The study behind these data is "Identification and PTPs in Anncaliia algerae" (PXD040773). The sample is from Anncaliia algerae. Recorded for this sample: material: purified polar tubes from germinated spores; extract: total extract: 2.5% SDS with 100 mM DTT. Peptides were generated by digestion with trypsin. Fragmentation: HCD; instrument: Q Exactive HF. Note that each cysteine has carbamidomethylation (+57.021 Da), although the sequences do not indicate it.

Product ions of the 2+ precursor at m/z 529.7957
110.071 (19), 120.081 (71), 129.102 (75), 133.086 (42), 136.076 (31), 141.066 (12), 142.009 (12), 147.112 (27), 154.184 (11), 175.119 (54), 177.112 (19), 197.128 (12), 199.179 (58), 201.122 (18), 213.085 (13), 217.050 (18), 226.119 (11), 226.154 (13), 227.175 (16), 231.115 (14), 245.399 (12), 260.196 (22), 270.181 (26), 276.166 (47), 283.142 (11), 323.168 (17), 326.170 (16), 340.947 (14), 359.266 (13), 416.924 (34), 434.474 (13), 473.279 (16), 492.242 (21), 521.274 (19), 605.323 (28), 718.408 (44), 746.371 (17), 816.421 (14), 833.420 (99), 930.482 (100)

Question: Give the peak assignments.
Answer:
y1	175.119
b2	226.154
y2	276.166
b3-H2O	323.168
internal PDL	326.170
y4	492.242
prec-NH3(2+)	521.274
y5	605.323
y6	718.408
y8	930.482

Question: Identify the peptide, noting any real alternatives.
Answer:
  KPDLLSETR (prob. 0.99)

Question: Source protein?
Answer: RRM domain-containing protein (H312_00469, A0A059F5C9), residues 403 to 411.

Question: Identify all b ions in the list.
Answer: b2.

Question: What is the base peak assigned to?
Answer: Ion: y8. m/z: 930.482. Corresponds to the last 8 residues (PDLLSETR), charge 1+.